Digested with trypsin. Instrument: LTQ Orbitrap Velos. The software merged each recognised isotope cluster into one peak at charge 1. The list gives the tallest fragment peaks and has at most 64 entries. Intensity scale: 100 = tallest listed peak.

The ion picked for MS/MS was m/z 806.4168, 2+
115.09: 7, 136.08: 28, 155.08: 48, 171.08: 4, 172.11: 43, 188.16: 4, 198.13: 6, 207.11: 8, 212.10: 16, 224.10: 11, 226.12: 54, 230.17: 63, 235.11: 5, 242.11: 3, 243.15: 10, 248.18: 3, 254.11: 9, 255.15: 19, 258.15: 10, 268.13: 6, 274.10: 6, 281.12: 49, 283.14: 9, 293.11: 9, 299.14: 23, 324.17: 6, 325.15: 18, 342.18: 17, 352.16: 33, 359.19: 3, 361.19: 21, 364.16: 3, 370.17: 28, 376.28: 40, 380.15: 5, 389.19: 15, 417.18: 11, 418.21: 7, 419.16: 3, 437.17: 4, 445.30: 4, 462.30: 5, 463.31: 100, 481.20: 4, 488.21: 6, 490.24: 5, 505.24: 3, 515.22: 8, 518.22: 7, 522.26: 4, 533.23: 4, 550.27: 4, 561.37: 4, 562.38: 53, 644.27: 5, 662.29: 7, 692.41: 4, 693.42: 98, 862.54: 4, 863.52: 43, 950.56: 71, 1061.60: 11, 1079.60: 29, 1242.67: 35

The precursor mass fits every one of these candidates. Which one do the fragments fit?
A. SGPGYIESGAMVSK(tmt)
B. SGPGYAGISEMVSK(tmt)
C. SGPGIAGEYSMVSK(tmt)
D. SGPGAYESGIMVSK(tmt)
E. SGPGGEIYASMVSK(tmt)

The peptide is SGPGAYESGIMVSK(tmt) (D).

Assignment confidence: 99%
Ion assignments: y1 at 376.28; y2 at 463.31; y3 at 562.38; y4 at 693.42; y6 at 863.52; y7 at 950.56; y8 at 1079.60; y9 at 1242.67; b3 at 242.11; b4 at 299.14; b5 at 370.17; b6 at 533.23; y2-H2O at 445.30; y8-H2O at 1061.60; b3-H2O at 224.10; b4-H2O at 281.12; b5-H2O at 352.16; b6-H2O at 515.22; b7-H2O at 644.27; a5 at 342.18; int GP at 155.08; int AY-CO at 207.11; int GPG at 212.10; int PGA at 226.12; int AY at 235.11; int SGI at 258.15; int ESG at 274.10; int GPGA at 283.14; int YE at 293.11; int YES at 380.15; int PGAY at 389.19; int YESG at 437.17; int PGAYE at 518.22; immonium Y at 136.08; whole tag at 230.17